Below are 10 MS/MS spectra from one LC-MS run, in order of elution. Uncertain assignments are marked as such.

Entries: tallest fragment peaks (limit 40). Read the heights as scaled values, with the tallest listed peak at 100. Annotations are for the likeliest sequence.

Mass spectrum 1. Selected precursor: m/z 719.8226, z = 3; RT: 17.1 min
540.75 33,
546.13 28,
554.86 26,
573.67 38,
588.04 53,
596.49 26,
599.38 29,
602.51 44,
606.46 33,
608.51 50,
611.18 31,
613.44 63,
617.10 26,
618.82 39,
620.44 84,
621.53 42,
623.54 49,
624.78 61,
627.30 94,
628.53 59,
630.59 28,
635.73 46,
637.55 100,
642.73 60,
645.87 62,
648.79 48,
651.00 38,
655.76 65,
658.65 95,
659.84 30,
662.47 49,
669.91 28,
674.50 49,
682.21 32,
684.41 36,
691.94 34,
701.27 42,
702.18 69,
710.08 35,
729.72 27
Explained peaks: none made
Best candidate: no confident match
Neutral mass: 2156.446 Da

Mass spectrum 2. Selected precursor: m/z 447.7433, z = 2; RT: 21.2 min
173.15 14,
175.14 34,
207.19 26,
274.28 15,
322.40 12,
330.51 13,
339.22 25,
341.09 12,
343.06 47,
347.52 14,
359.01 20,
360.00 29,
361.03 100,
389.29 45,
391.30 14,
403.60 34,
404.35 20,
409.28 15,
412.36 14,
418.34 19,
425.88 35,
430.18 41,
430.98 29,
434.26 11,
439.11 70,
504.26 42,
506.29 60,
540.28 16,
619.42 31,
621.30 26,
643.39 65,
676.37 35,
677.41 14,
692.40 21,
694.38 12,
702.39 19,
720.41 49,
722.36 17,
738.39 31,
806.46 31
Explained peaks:
- 175.14: y(1)
- 207.19: a(2)
- 389.29: y(3)
- 391.30: b(3)
- 412.36: y(6)++
- 439.11: precursor-H2O++
- 504.26: y(4)
- 506.29: b(4)
- 619.42: b(5)
- 692.40: a(6)
- 702.39: b(6)-H2O
- 720.41: b(6)
Best candidate: AYRDLTR
Confidence: 0.90
Competing matches: none
PTMs: none
Bonds covered: 5 of 6
Neutral mass: 893.472 Da
Residues whose order the peaks leave open: Y2-R3

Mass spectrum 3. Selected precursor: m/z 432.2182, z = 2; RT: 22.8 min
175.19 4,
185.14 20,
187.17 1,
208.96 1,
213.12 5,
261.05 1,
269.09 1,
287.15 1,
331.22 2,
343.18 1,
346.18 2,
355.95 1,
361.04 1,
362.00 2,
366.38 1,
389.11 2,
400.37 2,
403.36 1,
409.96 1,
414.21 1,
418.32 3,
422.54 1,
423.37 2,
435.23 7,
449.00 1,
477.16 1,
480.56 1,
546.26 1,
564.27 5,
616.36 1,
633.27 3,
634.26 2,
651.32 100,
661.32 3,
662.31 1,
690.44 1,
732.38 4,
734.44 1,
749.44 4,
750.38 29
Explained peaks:
- 175.19: y(1)
- 185.14: a(2)
- 213.12: b(2)
- 418.32: y(3)-NH3
- 423.37: precursor-H2O++
- 435.23: y(3)
- 564.27: y(4)
- 633.27: y(5)-H2O
- 651.32: y(5)
- 661.32: a(6)
- 732.38: y(6)-H2O
- 750.38: y(6)
Best candidate: IVSEMER
Confidence: 0.95
Competing matches: none
PTMs: none
Bonds covered: 5 of 6
Neutral mass: 862.422 Da
Residues whose order the peaks leave open: M5-E6

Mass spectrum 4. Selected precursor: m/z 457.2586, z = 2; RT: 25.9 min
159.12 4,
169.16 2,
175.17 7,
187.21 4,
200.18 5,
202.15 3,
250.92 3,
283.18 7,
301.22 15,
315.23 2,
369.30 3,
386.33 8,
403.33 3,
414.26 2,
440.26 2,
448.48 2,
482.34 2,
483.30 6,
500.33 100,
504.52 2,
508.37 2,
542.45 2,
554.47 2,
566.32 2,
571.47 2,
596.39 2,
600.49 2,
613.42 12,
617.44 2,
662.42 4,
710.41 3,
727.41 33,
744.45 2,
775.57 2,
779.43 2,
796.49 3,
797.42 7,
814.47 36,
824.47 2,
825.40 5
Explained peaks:
- 175.17: y(1)
- 283.18: b(2)-H2O
- 301.22: b(2)
- 448.48: precursor-H2O++
- 613.42: y(5)
Best candidate: HYPRGKR
Confidence: 0.15
Competing matches: ASLAADIPR, 0.10
More than one sequence is compatible with the scan.
Neutral mass: 912.503 Da

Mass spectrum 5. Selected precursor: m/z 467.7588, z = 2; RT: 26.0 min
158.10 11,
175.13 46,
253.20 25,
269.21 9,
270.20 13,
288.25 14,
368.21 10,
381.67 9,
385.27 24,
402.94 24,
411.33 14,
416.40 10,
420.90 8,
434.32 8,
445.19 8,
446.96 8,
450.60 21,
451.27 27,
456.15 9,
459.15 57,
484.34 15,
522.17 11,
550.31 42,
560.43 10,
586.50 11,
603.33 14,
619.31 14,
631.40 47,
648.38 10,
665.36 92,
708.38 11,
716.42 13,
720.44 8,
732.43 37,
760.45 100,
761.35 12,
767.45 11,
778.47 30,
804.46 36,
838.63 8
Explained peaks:
- 158.10: y(1)-NH3
- 175.13: y(1)
- 253.20: b(2)-NH3
- 270.20: b(2)
- 368.21: b(3)-NH3
- 385.27: b(3)
- 411.33: y(6)++
- 434.32: y(3)-NH3
- 451.27: y(3)
- 459.15: precursor-H2O++
- 484.34: b(4)
- 550.31: y(4)
- 631.40: b(5)
- 648.38: y(5)-NH3
- 665.36: y(5)
- 760.45: b(6)
- 761.35: b(6) 13C
- 804.46: y(6)-NH3
Best candidate: LRDVFER
Confidence: 0.95
Competing matches: none
PTMs: none
Bonds covered: 6 of 6
Neutral mass: 933.503 Da
Residues whose order the peaks leave open: none

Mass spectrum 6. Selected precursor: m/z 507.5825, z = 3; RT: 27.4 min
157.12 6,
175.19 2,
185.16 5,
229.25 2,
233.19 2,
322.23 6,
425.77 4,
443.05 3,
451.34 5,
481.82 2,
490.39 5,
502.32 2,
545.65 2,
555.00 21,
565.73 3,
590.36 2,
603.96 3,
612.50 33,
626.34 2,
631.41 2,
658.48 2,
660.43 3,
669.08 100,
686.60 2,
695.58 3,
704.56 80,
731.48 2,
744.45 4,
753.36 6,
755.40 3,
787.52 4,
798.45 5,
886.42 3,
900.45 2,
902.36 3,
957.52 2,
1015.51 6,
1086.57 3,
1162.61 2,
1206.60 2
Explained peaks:
- 175.19: y(1)
- 185.16: b(2)
- 322.23: y(2)
- 425.77: y(6)++
- 451.34: y(3)
- 490.39: y(7)++
- 555.00: y(8)++
- 612.50: y(9)++
- 669.08: y(10)++
- 695.58: y(11)-H2O++
- 704.56: y(11)++
Best candidate: LALDEEQRDEFR
Confidence: 0.99
Competing matches: none
PTMs: none
Bonds covered: 9 of 11
Neutral mass: 1519.726 Da
Residues whose order the peaks leave open: Q7-D9

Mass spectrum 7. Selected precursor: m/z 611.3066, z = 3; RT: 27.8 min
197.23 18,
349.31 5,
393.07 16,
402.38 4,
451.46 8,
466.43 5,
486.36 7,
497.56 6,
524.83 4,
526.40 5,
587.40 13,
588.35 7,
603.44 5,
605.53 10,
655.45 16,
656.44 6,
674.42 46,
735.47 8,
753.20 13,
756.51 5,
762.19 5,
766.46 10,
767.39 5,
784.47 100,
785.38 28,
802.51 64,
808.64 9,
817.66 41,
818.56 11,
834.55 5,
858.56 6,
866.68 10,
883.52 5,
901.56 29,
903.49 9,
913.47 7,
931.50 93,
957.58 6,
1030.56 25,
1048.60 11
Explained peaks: none made
Best candidate: no reliable match
Neutral mass: 1830.898 Da

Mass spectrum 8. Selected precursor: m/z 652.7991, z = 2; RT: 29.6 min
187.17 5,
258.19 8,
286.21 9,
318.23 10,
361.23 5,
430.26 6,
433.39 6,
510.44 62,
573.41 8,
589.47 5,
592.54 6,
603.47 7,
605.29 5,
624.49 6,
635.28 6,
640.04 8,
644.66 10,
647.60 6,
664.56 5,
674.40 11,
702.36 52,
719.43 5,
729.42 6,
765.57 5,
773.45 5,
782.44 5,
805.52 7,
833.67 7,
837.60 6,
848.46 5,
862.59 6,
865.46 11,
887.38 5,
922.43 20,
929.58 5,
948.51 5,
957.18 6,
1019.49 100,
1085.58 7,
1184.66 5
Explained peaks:
- 258.19: a(2)
- 286.21: b(2)
- 361.23: y(3)
- 433.39: y(7)++
- 510.44: y(9)++
- 605.29: y(5)
- 644.66: precursor-NH3++
- 702.36: y(6)
- 848.46: y(7)-NH3
- 865.46: y(7)
- 922.43: y(8)
- 1019.49: y(9)
Best candidate: VWPGYPEDEGR
Confidence: 0.98
Competing matches: none
PTMs: none
Bonds covered: 6 of 10
Neutral mass: 1303.584 Da
Residues whose order the peaks leave open: V1-W2, E7-D8, E9-R11

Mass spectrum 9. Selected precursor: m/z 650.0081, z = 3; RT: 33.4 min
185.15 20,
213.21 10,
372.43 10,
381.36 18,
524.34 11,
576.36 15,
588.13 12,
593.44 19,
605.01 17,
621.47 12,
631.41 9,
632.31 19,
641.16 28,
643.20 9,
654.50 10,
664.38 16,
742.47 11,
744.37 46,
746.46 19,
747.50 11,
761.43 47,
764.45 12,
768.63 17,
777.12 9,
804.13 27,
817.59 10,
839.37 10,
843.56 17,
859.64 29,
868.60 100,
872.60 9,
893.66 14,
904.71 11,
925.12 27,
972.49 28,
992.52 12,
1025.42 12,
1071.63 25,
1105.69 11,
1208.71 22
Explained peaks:
- 185.15: a(2)
- 213.21: b(2)
- 576.36: y(6)
- 605.01: y(12)++
- 654.50: y(13)++
- 744.37: y(8)
- 768.63: y(15)++
- 804.13: y(16)++
- 843.56: y(9)
- 868.60: y(17)++
- 925.12: y(18)++
- 972.49: y(10)
- 1071.63: y(11)
- 1105.69: b(10)
- 1208.71: y(12)
Best candidate: VLEALDVHVEVPAAGESGR
Confidence: 0.99
Competing matches: none
PTMs: none
Bonds covered: 11 of 18
Neutral mass: 1947.002 Da
Residues whose order the peaks leave open: L5-D6, P12-A13, A14-R19

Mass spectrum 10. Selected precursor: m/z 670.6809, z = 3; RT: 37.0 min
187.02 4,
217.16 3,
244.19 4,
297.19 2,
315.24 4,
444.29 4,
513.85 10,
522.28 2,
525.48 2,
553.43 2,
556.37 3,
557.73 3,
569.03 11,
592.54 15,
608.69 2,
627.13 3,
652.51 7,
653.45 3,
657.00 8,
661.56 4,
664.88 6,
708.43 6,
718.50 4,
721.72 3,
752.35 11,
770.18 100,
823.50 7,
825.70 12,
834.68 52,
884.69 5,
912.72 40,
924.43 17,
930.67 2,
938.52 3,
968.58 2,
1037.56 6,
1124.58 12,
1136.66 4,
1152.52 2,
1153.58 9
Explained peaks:
- 187.02: b(2)
- 244.19: b(3)
- 315.24: a(4)
- 444.29: a(5)
- 513.85: y(13)+++
- 569.03: b(6)
- 592.54: y(10)++
- 657.00: y(11)++
- 664.88: precursor-H2O+++
- 718.50: y(6)
- 721.72: y(12)++
- 770.18: y(13)++
- 825.70: y(14)-H2O++
- 834.68: y(14)++
- 912.72: y(16)++
- 924.43: b(9)
- 930.67: y(8)
Best candidate: GEGVEPEEPRPDVLAFLR
Confidence: 0.99
Competing matches: none
PTMs: none
Bonds covered: 10 of 17
Neutral mass: 2009.021 Da
Residues whose order the peaks leave open: G1-E2, P11-D12, V13-R18

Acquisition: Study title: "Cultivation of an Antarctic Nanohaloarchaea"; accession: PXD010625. The proteins underwent trypsin digestion. Acquisition instrument: Orbitrap Fusion Lumos. Fragments were measured at unit resolution, so match them within 0.5 m/z.